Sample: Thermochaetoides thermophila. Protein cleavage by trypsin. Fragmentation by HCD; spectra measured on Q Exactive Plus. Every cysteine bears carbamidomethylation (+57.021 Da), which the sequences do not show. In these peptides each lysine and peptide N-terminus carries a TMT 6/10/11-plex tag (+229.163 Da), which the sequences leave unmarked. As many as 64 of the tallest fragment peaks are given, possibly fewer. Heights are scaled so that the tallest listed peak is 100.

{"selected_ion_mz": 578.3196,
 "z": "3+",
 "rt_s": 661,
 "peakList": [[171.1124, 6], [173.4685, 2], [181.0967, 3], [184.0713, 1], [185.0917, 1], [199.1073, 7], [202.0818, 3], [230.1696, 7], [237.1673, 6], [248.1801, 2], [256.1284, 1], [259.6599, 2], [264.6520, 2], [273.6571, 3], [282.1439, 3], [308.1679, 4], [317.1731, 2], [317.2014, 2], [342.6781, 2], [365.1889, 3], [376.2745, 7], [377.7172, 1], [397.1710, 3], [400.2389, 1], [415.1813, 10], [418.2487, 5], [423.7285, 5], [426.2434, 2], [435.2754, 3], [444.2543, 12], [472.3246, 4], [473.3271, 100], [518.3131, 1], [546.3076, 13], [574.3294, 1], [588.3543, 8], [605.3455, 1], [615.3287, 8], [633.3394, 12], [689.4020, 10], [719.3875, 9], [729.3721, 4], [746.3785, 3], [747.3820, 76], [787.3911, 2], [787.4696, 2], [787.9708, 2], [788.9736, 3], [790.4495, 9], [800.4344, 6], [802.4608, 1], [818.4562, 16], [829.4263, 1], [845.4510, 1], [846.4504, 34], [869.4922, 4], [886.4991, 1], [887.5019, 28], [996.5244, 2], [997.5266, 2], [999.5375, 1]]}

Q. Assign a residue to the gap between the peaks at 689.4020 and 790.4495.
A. Difference 101.0475, in line with threonine (T) (residue mass 101.0477).

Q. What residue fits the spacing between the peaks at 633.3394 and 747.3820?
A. The gap comes to 114.0426. The residue that fits is asparagine (N), residue mass 114.0429.

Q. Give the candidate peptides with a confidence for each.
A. STQSNVPTTDPK, secure

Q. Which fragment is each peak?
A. y1 (376.27); y2 (473.33); y2++ (237.17); y3 (588.35); y4 (689.40); y5 (790.45); y6 (887.50); y6++ (444.25); b1 (317.20); b2 (418.25); b3 (546.31); b4 (633.34); b5 (747.38); b6 (846.45); y6-H2O (869.49); b2-H2O (400.24); b4-H2O (615.33); b5-H2O (729.37); b6-NH3 (829.43); a3 (518.31); a4 (605.35); a5 (719.39); a6 (818.46); int PT-CO (171.11); int PT-H2O (181.10); int SN-H2O (184.07); int PT (199.11); int SN (202.08); int PTTD (415.18); cleaved tag (230.17)